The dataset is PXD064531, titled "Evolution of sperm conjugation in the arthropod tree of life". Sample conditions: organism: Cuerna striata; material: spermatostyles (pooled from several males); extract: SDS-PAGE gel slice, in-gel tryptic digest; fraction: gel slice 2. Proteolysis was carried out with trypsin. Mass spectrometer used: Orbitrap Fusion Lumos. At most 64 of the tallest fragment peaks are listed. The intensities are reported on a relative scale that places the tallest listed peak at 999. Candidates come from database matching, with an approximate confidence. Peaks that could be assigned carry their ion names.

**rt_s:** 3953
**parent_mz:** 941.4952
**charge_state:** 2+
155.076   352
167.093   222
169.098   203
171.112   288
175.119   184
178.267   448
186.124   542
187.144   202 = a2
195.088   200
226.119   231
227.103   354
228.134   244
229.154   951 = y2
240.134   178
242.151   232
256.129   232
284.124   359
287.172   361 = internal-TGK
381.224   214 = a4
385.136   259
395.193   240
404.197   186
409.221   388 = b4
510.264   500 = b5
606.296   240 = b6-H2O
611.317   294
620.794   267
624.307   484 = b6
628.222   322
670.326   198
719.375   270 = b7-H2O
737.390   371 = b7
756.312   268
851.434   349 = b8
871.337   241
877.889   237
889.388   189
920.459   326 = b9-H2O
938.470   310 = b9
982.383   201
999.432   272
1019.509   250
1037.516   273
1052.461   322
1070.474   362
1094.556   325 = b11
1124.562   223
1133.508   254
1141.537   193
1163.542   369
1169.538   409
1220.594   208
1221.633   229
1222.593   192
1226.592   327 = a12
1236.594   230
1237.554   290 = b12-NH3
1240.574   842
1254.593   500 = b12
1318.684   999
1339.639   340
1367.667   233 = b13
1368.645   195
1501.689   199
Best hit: TLGHTNINSVGC[+57.0215]ITGKPL (0.99)
PTMs: carbamidomethylation on C12
Elemental formula: C80H136N24O26S
Theoretical neutral mass: 1880.9778 Da
Mass error: -1.1 ppm
Share of listed intensity explained: 33%
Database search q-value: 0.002
Protein match: Glutamate dehydrogenase (g.30546, A0A1B6F7Z4)
Protein positions: 228-245
Termini: one end was not made by the enzyme
Residues the ladder does not order: T1-H4, V10-G11, T14-K16, P17-L18